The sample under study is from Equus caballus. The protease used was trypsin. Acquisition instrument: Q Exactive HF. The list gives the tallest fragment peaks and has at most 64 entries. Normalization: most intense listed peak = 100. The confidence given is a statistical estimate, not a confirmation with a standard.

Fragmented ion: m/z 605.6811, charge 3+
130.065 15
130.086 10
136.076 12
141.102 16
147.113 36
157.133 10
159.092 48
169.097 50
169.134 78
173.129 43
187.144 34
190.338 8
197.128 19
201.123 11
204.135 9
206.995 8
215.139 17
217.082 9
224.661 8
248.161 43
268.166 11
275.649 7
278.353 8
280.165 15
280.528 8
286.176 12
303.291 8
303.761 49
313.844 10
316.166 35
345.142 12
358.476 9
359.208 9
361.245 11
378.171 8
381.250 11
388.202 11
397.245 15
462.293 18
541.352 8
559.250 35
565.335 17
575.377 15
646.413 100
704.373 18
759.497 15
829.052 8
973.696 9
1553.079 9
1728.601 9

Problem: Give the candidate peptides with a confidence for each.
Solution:
1. ISPVPAFAGDTIALTITK [0.99]

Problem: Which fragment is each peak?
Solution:
- 646.413: y6
- 173.129: a2
- 248.161: y2
- 147.113: y1
- 559.250: internal PAFAGD
- 316.166: internal PAF
- 462.293: y4
- 565.335: b6
- 280.165: b3-H2O
- 397.245: b4
- 759.497: y7
- 575.377: y5
- 345.142: internal AGDT
- 286.176: internal TIA
- 361.245: y3
- 201.123: b2
- 268.166: internal VPA
- 130.086: y1-NH3

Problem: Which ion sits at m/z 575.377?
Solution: It is y5 at m/z 575.377: the last 5 residues (LTITK), charge 1+.